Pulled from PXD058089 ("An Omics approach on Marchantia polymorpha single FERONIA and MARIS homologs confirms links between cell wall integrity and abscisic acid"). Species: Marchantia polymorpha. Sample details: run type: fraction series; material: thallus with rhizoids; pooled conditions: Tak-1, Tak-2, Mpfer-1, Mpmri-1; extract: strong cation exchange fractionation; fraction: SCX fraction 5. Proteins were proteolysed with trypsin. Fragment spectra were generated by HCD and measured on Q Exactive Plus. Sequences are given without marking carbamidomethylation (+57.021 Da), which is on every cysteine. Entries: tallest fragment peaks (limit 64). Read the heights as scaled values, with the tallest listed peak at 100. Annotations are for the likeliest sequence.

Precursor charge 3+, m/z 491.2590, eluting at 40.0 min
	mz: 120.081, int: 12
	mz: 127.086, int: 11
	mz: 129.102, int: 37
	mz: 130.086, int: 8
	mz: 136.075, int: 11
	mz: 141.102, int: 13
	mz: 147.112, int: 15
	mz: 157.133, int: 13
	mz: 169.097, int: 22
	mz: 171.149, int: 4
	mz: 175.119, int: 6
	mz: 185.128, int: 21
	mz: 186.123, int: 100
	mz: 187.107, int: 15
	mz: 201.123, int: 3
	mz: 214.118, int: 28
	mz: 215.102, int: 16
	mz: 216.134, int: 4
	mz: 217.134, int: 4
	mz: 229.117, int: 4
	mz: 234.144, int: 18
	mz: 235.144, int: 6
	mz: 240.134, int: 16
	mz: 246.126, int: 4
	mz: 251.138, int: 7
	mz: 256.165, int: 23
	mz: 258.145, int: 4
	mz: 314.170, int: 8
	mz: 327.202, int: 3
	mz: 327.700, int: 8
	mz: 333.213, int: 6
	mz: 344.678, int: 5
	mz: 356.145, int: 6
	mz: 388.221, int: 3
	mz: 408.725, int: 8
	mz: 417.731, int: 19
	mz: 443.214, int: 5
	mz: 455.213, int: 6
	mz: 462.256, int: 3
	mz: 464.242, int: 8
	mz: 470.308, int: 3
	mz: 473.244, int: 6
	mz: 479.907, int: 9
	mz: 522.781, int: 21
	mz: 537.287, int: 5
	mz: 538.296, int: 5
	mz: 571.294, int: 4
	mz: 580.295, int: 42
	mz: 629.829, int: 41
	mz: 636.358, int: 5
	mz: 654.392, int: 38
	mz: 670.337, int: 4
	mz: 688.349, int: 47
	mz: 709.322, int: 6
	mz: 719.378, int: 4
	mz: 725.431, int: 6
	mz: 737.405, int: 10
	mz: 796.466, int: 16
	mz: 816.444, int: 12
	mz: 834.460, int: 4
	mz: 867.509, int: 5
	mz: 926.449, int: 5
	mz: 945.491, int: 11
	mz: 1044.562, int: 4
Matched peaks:
147.112,y1+ +K
234.144,y2+ +S
333.213,y3+ +V
462.256,y4+ +E
688.349,y6+ +PE
344.678,y6++
816.444,y7+ +K
408.725,y7++
945.491,y8+ +E
473.244,y8++
1044.562,y9+ +V
522.781,y9++
580.295,y10++ +D
629.829,y11++ +V
214.118,b2+ +NV
129.102,y1-H2O+
130.086,y1-NH3+
216.134,y2-H2O+
670.337,y6-H2O+
464.242,y8-H2O++
571.294,y10-H2O++
186.123,a2+
169.097,internal-VS-H2O
187.107,internal-VS
201.123,internal-VE-CO
215.102,internal-VD
229.117,internal-VE
240.134,internal-EK-H2O
258.145,internal-EK
314.170,internal-VVD
356.145,internal-PEE
443.214,internal-VDVE
455.213,internal-PEEV
Peptide call: NVVDVEKPEEVSK
Confidence: 0.99
Modifications: none | Molecular formula: C63H106N16O24 | Precursor mass error: -1.0 ppm | Share of listed intensity explained: 65% | Bond coverage: 10 of 12 | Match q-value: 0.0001 | Residues whose order the peaks leave open: N1-V2, P8-E9